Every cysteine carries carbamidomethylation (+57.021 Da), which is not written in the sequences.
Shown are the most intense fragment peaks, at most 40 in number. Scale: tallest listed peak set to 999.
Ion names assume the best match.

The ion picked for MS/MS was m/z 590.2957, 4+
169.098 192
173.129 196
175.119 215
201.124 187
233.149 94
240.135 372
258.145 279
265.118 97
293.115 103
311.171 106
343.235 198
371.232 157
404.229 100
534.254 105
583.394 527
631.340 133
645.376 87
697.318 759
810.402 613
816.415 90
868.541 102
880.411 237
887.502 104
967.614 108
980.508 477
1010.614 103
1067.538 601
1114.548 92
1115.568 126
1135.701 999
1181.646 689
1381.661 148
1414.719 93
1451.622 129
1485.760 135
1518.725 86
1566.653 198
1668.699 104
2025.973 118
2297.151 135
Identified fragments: y3 +WAK at 404.229 | y11 at 1381.661 | y12 +H at 1518.725 | y18++ at 1115.568 | y2-NH3 at 201.124
Suggested sequence: QAVQIEK[Carbamyl]HYGRPM[Oxidation]DIEWAK, probability 30%
Neutral mass: 2357.154 Da

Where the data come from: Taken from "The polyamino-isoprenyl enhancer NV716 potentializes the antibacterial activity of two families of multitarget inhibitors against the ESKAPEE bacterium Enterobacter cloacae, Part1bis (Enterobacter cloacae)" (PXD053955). The analysed material came from Enterobacter cloacae. The study tests whether the membrane-permeabilizing enhancer NV716 lets oxadiazolone (OX) and cyclipostin/cyclophostin (CyC) inhibitors act on Enterobacter cloacae. It identifies their protein targets by click-chemistry activity-based protein profiling. Cultures were treated with alkyne probes iBPyneOX or CyC32yne plus NV716, or DMSO plus NV716 as the control. Biotin-clicked proteins were enriched on streptavidin and compared by label-free quantification. The sample: strain: ATCC 23355; material: cell lysate; extract: streptavidin enrichment of click-labelled proteins. Peptides were produced with trypsin as the protease. Acquisition instrument: Q Exactive Plus. Processing: isotope clusters collapsed and converted to charge 1; other peaks left as measured.